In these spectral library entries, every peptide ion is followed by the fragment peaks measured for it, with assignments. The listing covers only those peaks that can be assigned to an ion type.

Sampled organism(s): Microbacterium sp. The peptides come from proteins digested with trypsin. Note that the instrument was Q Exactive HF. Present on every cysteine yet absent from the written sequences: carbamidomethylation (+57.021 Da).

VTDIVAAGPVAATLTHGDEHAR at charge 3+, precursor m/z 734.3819
155.082 9 internal GP
171.112 9 internal VA
173.129 26 a2
175.120 32 y1
183.113 12 b2-18
201.123 81 b2
213.161 8 internal IV
217.083 9 internal TD
229.119 26 internal DI
254.152 8 internal GPV
298.140 64 b3-18
316.151 100 b3
330.166 27 internal TDI
383.214 13 y3
401.242 43 a4
429.234 30 b4
512.263 13 y4
684.309 28 y6
821.366 31 y7
922.412 43 y8
1035.501 25 y9
1136.543 38 y10
1207.583 44 y11
1278.636 13 y12
Posterior probability: 99%

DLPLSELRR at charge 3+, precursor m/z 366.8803
86.097 35 immonium L/I
88.040 1 a1
112.087 5 immonium R-17
175.119 22 y1
183.149 25 internal LP-28
201.123 100 a2
211.144 8 internal LP
229.118 5 b2
330.693 1 y5^2+
387.236 6 y6^2+
435.762 11 y7^2+
643.355 7 y5-17
660.379 6 y5
756.437 2 y6-17
Posterior probability: 99%

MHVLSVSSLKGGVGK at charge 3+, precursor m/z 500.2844
104.053 8 immonium M
110.072 100 immonium H
129.103 77 y1-18
130.086 19 y1-17
147.113 24 y1
186.122 4 y2-18
187.108 8 y2-17
204.134 15 y2
241.111 6 a2
269.106 65 b2
368.175 22 b3
417.247 19 y5
545.341 14 y6
568.290 5 b5
745.462 7 y8
832.485 18 y9
1018.584 8 y11
Posterior probability: 99%

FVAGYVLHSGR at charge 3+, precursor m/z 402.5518
86.097 5 immonium L/I
110.071 9 immonium H
120.081 100 immonium F
136.075 39 immonium Y
175.119 12 y1
219.149 34 a2
247.143 3 b2
292.129 10 internal AGY
319.170 8 y3
456.230 16 y4
569.313 17 y5
668.382 5 y6
Posterior probability: 99%